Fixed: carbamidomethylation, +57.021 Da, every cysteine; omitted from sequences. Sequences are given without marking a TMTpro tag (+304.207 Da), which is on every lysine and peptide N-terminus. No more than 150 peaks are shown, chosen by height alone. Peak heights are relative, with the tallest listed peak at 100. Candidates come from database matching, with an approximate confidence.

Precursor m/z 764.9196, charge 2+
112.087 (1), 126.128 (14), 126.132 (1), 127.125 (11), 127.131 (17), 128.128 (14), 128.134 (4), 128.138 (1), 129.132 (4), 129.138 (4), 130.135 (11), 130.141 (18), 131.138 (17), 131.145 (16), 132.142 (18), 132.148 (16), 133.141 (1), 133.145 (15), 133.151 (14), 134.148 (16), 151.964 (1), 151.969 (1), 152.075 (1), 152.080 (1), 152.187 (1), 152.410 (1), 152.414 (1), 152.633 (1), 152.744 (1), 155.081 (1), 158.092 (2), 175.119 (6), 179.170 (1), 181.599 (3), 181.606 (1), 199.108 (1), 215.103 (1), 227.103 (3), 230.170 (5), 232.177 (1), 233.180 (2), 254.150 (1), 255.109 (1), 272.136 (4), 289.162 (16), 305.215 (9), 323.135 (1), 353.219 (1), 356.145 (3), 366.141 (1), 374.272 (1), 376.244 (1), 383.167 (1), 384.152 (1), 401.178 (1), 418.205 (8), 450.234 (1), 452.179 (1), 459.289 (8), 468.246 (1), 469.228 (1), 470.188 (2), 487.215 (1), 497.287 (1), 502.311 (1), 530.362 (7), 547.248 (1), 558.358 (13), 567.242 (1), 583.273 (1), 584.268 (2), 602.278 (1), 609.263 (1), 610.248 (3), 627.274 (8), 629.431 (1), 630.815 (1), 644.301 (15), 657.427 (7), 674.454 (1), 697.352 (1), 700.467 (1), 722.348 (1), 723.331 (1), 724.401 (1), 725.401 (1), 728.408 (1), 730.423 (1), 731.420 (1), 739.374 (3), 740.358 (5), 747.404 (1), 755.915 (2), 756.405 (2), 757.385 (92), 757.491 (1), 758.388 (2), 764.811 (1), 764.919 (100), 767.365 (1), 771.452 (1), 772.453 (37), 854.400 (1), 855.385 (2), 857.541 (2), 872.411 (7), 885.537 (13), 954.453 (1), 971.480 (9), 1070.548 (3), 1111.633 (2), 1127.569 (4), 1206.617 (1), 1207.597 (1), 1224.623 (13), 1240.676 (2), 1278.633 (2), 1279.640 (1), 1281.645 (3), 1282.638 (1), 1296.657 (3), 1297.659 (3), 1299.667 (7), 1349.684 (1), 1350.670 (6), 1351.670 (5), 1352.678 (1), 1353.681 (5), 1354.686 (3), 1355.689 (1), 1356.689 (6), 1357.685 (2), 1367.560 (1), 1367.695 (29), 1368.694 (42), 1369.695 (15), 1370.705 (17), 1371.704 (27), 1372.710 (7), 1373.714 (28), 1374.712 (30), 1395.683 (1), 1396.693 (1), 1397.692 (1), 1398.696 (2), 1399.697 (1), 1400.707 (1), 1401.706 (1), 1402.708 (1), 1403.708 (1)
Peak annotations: 112.087 Imm-R-NH3 | 126.128 tag reporter | 126.132 tag reporter | 127.125 tag reporter | 127.131 tag reporter | 128.128 tag reporter | 128.134 tag reporter | 128.138 tag reporter | 129.132 tag reporter | 129.138 tag reporter | 130.135 tag reporter | 130.141 tag reporter | 131.138 tag reporter | 131.145 tag reporter | 132.142 tag reporter | 132.148 tag reporter | 133.141 tag reporter | 133.145 tag reporter | 133.151 tag reporter | 134.148 tag reporter | 158.092 y1-NH3 | 175.119 y1 | 199.108 int. PE-CO | 215.103 int. VD | 227.103 int. PE | 272.136 y2-NH3 | 289.162 y2 | 305.215 tag ion | 356.145 int. PEE | 374.272 a1 | 401.178 y3-NH3 | 418.205 y3 | 459.289 b2 | 469.228 int. LPEE | 470.188 int. PEEN | 530.362 a3 | 547.248 y4 | 558.358 b3 | 627.274 y5-NH3 | 629.431 a4 | 644.301 y5 | 657.427 b4 | 739.374 y6-H2O | 740.358 y6-NH3 | 755.915 precursor-H2O++ | 756.405 precursor-NH3++ | 757.385 y6 | 758.388 y6 isotope | 764.919 precursor++ | 772.453 b5 | 854.400 y7-H2O | 855.385 y7-NH3 | 857.541 a6 | 872.411 y7 | 885.537 b6 | 954.453 y8-NH3 | 971.480 y8 | 1070.548 y9 | 1111.633 b8 | 1127.569 y10 | 1240.676 b9
Putative peptide: PGVVDLPEENR
Confidence in the match: 99%
Calculated monoisotopic mass: 1527.8218 Da
Error: +1.9 ppm
Matched intensity: 66%
Bond coverage: 10 of 10
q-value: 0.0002
From protein: Double-strand-break repair protein rad21 homolog (Rad21, Q61550)
Protein's organism: Mus musculus
Residues the ladder does not order: none

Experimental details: This sample is of Mus musculus origin. Experimental condition: multiplex: pooled TMTpro-16plex channels of mixed experimental conditions. Enzyme used for proteolysis: trypsin. Run on Orbitrap Eclipse, fragmented with HCD.